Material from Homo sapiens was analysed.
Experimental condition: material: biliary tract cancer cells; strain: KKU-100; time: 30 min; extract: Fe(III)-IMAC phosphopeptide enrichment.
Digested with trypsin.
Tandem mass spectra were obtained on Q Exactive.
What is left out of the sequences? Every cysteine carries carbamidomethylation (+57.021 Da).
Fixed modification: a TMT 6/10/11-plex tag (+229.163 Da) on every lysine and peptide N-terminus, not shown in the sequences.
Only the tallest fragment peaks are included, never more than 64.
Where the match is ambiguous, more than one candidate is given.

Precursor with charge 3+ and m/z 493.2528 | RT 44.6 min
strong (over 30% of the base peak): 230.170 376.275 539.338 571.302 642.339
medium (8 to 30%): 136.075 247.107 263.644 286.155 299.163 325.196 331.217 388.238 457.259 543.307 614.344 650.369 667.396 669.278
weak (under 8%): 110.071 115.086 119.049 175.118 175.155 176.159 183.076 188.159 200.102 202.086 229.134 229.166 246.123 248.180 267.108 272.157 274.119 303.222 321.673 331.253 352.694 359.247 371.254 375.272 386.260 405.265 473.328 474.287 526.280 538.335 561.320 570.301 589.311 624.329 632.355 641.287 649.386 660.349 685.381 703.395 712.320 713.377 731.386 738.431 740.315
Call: TGS(+79.97)NAAQYK (prob. 99%)
Modified residues: phosphorylation on S3
Elemental formula: C55[13C]8H103N14[15N]2O22P
Theoretical neutral mass: 1476.7380 Da
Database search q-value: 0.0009
Protein match: Actin filament-associated protein 1 (AFAP1, Q8N556)
Residues the ladder does not order: S3-N4
Interpreted peaks: 571.302 = b4-H3PO4, 376.275 = y1, 539.338 = y2, 230.170 = tag ion, 642.339 = b5-H3PO4, 457.259 = b3-H3PO4, 136.075 = imm Y, 650.369 = y3-NH3, 667.396 = y3, 669.278 = b4, 331.217 = b1, 388.238 = b2, 713.377 = b6-H3PO4, 740.315 = b5, 712.320 = a5, 200.102 = AQ internal, 738.431 = y4, 649.386 = y3-H2O, 303.222 = a1, 641.287 = a4, 359.247 = y1-NH3